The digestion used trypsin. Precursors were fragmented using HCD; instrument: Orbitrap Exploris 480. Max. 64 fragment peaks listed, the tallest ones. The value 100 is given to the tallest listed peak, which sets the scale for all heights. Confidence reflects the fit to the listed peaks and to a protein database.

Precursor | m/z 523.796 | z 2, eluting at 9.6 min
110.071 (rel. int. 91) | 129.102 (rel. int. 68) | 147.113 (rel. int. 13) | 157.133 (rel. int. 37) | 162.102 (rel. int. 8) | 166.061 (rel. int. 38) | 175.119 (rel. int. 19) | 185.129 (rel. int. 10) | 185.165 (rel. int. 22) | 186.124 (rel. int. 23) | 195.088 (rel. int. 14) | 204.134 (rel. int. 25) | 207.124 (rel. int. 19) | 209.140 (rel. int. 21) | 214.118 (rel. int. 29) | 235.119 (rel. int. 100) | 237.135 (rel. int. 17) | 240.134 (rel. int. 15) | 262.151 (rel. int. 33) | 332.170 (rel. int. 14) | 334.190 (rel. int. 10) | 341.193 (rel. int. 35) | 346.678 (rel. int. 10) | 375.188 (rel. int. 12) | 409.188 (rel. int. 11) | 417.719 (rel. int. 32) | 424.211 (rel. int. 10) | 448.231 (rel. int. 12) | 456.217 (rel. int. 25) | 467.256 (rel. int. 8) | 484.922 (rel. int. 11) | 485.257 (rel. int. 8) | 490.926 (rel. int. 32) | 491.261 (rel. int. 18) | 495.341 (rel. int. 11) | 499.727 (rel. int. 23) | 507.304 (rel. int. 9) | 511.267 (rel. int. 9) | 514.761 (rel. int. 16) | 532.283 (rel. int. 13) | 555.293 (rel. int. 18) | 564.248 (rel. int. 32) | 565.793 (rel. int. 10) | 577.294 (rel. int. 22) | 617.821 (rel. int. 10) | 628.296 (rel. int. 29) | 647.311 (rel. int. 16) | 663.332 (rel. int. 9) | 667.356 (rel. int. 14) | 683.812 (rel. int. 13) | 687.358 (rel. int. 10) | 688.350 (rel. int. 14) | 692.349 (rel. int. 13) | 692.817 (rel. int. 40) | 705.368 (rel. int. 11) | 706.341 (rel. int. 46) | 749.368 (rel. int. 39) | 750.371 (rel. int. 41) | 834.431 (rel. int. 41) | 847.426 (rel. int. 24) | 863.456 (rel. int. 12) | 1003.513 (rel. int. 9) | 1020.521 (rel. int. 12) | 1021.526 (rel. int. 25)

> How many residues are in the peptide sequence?
Peptide length = 9 residues.

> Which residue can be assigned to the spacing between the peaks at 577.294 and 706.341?
The residue mass of glutamate (E) is 129.043, which matches the gap of 129.047.

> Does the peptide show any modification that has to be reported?
No, none to report.

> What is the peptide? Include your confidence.
LVKESIDSR (confidence 99%)

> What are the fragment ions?
y1: 175.119
a2: 185.165
y2: 262.151
y7 2+: 417.719
y8 2+: 467.256
y5: 577.294
y6: 706.341
y7: 834.431

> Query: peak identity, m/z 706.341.
The m/z 706.341 peak is y6, meaning the last 6 residues (ESIDSR), charge 1+.

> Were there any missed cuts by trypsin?
Yes, 1: after K3.

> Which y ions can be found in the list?
y1, y2, y5, y6, y7 and y8.

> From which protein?
FAD dependent oxidoreductase (Amuc_0116, B2ULR7), residues 44 to 52.